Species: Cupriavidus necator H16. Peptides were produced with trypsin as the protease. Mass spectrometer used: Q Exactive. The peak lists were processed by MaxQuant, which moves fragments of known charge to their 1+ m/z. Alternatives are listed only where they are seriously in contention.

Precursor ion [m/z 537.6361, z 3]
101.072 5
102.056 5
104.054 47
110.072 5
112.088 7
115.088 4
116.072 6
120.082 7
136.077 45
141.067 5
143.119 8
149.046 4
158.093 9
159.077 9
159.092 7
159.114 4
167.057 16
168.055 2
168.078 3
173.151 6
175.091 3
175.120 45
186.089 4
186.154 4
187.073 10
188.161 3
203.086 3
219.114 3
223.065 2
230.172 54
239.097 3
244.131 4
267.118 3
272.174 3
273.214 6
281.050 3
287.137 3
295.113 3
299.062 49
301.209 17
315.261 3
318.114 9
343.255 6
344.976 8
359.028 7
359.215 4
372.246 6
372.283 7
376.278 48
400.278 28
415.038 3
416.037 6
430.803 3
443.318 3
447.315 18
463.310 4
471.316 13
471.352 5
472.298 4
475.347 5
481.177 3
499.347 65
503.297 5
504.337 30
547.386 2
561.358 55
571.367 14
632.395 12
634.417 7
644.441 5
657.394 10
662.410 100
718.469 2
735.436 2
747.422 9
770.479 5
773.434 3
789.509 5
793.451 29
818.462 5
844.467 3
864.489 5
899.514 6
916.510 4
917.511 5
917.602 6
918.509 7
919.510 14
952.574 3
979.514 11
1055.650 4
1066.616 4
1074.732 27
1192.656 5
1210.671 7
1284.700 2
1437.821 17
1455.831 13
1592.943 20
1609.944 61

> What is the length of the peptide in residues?
The peptide is 12 residues long.

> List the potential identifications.
[+229.1629]-AVVYMADAGGAK[+229.1629]
Posterior probability: 99%

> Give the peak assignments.
104.05 -> Imm-M | 136.08 -> Imm-Y | 159.08 -> internal AD-CO | 175.09 -> internal MA-CO | 186.09 -> internal AGG | 187.07 -> internal AD | 203.09 -> internal MA | 230.17 -> tag ion | 267.12 -> internal YM-CO | 273.21 -> a1 | 295.11 -> internal YM | 301.21 -> b1 | 318.11 -> internal MAD | 372.28 -> a2 | 376.28 -> y1 | 400.28 -> b2 | 447.32 -> y2 | 471.35 -> a3 | 481.18 -> internal YMAD | 499.35 -> b3 | 504.34 -> y3 | 561.36 -> y4 | 632.40 -> y5 | 634.42 -> a4 | 662.41 -> b4 | 747.42 -> y6 | 793.45 -> b5 | 818.46 -> y7 | 864.49 -> b6 | 979.51 -> b7

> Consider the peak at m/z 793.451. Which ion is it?
The ion b5 accounts for m/z 793.451: the first 5 residues (AVVYM), charge 1+.